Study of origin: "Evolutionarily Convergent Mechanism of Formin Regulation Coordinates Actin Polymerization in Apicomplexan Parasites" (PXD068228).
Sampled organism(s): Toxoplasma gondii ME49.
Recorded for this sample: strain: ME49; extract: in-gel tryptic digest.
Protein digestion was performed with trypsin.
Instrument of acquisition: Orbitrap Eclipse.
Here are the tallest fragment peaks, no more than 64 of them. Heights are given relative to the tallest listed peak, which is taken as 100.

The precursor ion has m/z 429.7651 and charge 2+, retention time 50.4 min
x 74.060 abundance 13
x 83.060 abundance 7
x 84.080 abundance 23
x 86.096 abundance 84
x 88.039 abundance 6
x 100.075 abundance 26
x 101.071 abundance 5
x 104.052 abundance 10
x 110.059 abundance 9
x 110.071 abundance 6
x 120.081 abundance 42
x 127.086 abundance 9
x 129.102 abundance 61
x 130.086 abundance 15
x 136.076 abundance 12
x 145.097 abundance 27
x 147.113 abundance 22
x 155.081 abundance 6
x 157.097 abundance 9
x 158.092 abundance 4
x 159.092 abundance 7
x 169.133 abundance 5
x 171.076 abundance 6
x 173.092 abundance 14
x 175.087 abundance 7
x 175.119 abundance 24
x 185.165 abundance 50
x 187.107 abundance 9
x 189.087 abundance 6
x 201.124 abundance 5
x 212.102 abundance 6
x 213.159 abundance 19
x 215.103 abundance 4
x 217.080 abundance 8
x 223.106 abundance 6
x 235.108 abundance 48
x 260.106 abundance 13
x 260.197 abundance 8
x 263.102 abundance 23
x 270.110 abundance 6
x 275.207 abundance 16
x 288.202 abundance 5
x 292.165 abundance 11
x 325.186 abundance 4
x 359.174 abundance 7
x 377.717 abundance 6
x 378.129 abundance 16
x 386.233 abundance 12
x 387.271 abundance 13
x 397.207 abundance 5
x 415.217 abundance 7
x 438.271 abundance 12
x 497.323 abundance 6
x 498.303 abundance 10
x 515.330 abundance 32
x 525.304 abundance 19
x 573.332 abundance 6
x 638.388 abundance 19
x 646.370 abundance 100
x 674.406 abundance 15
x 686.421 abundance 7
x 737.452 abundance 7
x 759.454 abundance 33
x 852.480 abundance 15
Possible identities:
1. VLMQVLR (confidence 99%)
PTMs: none
Elemental formula: C38H71N11O9S
Intensity explained: 38%
Bonds covered: 6 of 6
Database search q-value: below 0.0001
Identified fragments:
86.096 immonium L/I
101.071 immonium Q
104.052 immonium M
158.092 y1-NH3
175.119 y1
185.165 a2
213.159 b2
288.202 y2
359.174 internal MQV
387.271 y3
497.323 y4-H2O
498.303 y4-NH3
515.330 y4
646.370 y5
759.454 y6